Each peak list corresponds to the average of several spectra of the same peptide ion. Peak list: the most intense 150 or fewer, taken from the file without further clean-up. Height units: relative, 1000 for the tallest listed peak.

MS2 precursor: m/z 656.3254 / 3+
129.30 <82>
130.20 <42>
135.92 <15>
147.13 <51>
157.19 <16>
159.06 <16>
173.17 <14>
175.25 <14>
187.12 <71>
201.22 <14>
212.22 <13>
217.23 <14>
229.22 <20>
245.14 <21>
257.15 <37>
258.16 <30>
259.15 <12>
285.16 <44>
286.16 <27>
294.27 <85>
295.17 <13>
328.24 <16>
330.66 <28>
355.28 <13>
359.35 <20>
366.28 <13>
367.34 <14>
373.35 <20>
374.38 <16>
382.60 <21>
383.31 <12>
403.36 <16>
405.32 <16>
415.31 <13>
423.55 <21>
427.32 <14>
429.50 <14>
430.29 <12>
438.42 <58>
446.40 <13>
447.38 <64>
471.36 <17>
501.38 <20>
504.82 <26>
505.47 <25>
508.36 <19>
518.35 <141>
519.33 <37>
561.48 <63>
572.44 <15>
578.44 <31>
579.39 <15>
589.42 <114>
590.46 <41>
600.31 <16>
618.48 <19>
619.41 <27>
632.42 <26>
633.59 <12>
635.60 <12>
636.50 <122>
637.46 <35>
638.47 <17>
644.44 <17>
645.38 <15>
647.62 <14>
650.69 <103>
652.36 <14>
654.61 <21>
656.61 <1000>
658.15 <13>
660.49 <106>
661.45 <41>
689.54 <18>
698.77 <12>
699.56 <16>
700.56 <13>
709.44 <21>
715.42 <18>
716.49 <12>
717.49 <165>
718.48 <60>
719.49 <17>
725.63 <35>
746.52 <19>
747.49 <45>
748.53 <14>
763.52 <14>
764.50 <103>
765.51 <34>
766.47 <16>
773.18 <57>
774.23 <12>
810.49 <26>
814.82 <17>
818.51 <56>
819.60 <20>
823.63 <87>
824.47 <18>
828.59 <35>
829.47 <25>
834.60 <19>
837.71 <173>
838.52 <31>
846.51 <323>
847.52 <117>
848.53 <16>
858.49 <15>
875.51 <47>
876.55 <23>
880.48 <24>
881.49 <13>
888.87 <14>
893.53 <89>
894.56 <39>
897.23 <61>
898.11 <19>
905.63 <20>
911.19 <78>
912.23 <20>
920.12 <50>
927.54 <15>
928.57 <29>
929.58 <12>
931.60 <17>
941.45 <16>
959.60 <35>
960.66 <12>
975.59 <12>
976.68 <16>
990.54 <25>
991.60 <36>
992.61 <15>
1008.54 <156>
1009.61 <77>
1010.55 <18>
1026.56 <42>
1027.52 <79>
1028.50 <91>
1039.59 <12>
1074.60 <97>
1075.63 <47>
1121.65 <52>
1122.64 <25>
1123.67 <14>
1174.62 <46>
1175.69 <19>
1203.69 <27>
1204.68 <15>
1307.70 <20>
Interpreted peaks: [(147.13, "y1 +K"), (294.27, "y2 +F"), (636.50, "y5 +GRE"), (764.50, "y6 +Q"), (893.53, "y7 +E"), (447.38, "y7^2"), (1008.54, "y8 +D"), (504.82, "y8^2"), (1121.65, "y9 +L"), (1307.70, "y11 +GE"), (725.63, "y13^2 +AA"), (403.36, "b3 +RFV"), (518.35, "b4 +D"), (589.42, "b5 +A"), (660.49, "b6 +A"), (717.49, "b7 +G"), (846.51, "b8 +E"), (959.60, "b9 +L"), (1074.60, "b10 +D"), (1203.69, "b11 +E"), (773.18, "b14^2 +QGR"), (837.71, "b15^2 +E"), (911.19, "b16^2 +F"), (405.32, "y3-H2O"), (619.41, "y5-NH3"), (746.52, "y6-H2O"), (747.49, "y6-NH3"), (875.51, "y7-H2O"), (823.63, "y15-H2O^2"), (501.38, "b4-NH3"), (828.59, "b15-H2O^2"), (129.30, "a1 or y1-H2O"), (650.69, "precursor-H2O^3"), (519.33, "b4 M+1"), (590.46, "b5 M+1"), (637.46, "y5 M+1"), (661.45, "b6 M+1"), (718.48, "b7 M+1"), (748.53, "y6-NH3 M+1"), (765.51, "y6 M+1"), (847.52, "b8 M+1"), (894.56, "y7 M+1"), (960.66, "b9 M+1"), (1009.61, "y8 M+1"), (1075.63, "b10 M+1"), (1122.64, "y9 M+1"), (1204.68, "b11 M+1")]
Peptide matches:
  RFVDAAGELDEQGREFK (confidence 99%)
Modified residues: none
Elemental formula: C85H131N25O29
Calculated monoisotopic mass: 1965.9545 Da
Bond coverage: 13 of 16

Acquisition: The sample was prepared from Zea mays. Fragmentation mode: HCD. Fragment masses are of low resolution, good to about 0.5 m/z.